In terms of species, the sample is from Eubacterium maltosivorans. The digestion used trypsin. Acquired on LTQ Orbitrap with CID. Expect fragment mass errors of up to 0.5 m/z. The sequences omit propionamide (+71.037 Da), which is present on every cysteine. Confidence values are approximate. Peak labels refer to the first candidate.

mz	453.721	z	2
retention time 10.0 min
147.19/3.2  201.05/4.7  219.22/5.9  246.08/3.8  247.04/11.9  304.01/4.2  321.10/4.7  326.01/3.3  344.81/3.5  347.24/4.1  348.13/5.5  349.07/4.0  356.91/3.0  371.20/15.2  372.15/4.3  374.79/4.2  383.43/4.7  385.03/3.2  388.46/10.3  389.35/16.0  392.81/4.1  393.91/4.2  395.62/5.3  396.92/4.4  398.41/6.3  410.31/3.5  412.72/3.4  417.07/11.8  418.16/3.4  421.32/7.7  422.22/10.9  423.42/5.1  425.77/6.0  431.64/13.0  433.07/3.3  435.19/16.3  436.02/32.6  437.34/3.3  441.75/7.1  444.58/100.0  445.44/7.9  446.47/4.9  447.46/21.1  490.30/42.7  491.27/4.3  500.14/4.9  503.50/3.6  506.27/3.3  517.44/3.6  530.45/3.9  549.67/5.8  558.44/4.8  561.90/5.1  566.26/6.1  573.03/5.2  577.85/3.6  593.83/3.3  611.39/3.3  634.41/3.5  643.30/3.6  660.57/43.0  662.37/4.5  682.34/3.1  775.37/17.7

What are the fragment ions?
147.19 [y1], 247.04 [b2], 304.01 [b3], 371.20 [y3-H2O], 388.46 [y7++], 389.35 [y3], 417.07 [b4], 418.16 [b4 M+1], 444.58 [prec-H2O++], 490.30 [y4], 491.27 [y4 M+1], 500.14 [b5-H2O], 643.30 [y6-NH3], 660.57 [y6], 775.37 [y7]

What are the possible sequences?
1. MDGITNQK (high)

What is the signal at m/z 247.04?
m/z 247.04: b2, the first 2 residues (MD), charge 1+.

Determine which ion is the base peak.
For m/z 444.58, the assignment is prec-H2O++: the whole peptide after loss of water.